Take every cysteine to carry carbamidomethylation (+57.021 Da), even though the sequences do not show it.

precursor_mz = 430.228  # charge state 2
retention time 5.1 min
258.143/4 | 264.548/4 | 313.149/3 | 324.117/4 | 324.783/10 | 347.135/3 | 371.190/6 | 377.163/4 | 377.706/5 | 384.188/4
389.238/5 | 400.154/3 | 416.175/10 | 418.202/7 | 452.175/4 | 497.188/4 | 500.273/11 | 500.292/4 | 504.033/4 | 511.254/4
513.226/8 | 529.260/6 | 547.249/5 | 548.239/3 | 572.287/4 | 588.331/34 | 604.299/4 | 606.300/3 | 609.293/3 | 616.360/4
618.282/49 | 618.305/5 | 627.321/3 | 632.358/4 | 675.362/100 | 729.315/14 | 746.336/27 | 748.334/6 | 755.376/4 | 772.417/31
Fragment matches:
* 675.362 = y6
* 588.331 = y5
* 772.417 = y7
* 500.273 = y4-NH3
* 416.175 = int SAQE
* 371.190 = int QEL
* 377.706 = y7-H2O 2+
* 389.238 = y3
* 384.188 = int PSAQ
Best match: SPSAQELK
Assignment confidence: 0.50
Lower-ranked matches: SPSAQEIK [0.50]
Mass alone cannot separate the I and L versions.

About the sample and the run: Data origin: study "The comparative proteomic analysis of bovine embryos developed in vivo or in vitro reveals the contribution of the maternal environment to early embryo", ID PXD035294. Source organism: Bos taurus. Sample details: material: pool of 4 embryos; time: 8-12 cell stage. Proteins were subjected to digestion with trypsin. Acquisition was done on timsTOF.